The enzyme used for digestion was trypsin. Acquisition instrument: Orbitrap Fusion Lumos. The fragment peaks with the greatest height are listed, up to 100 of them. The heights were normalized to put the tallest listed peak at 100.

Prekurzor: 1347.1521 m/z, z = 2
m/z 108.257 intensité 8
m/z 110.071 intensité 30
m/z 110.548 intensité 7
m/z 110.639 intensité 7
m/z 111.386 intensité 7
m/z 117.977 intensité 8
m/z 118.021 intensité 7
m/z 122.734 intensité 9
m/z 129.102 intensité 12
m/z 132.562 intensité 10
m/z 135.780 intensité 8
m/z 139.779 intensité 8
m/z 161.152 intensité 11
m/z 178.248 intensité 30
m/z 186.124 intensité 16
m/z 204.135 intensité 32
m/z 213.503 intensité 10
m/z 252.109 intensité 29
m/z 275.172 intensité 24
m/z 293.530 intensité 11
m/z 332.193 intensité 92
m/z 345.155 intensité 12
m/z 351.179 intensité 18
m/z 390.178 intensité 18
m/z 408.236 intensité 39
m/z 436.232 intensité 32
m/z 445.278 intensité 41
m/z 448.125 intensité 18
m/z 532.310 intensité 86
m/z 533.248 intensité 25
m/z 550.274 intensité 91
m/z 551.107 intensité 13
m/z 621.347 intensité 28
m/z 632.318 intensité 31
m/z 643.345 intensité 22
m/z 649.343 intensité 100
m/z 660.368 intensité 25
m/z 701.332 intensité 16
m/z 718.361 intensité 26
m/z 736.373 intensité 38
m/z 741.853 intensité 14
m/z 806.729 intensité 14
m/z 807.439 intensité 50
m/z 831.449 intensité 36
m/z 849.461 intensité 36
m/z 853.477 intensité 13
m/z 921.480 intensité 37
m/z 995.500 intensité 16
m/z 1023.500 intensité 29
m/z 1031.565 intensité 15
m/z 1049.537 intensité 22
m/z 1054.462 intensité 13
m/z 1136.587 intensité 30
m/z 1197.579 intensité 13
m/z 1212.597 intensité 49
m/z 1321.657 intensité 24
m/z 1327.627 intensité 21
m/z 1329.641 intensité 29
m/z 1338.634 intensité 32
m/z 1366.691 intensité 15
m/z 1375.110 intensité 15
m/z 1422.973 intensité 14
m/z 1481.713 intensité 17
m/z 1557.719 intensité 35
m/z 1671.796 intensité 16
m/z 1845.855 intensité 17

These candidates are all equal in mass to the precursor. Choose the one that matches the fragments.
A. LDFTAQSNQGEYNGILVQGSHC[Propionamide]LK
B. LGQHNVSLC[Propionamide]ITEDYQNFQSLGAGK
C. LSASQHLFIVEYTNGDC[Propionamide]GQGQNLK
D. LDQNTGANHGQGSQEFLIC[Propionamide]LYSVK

Answer B: LGQHNVSLC[Propionamide]ITEDYQNFQSLGAGK. Tally of matched b and y ions: 0 for A, 21 for B, 0 for C and 0 for D.

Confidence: very likely, 90%
Interpreted peaks: 110.071 is imm(H), 129.102 is y1-18, 186.124 is y2-18, 204.135 is y2, 252.109 is internal HN, 275.172 is y3, 332.193 is y4, 351.179 is internal HNV, 390.178 is internal QNF, 408.236 is a4, 436.232 is b4, 445.278 is y5, 532.310 is y6, 533.248 is b5-17, 550.274 is b5, 621.347 is a6, 632.318 is b6-17, 643.345 is y7-17, 649.343 is b6, 660.368 is y7, 718.361 is b7-18, 736.373 is b7, 807.439 is y8, 831.449 is b8-18, 849.461 is b8, 921.480 is y9, 1023.500 is b9, 1049.537 is y10, 1136.587 is b10, 1212.597 is y11, 1327.627 is y12, 1338.634 is parent-17(2+), 1366.691 is b12, 1481.713 is b13, 1557.719 is y14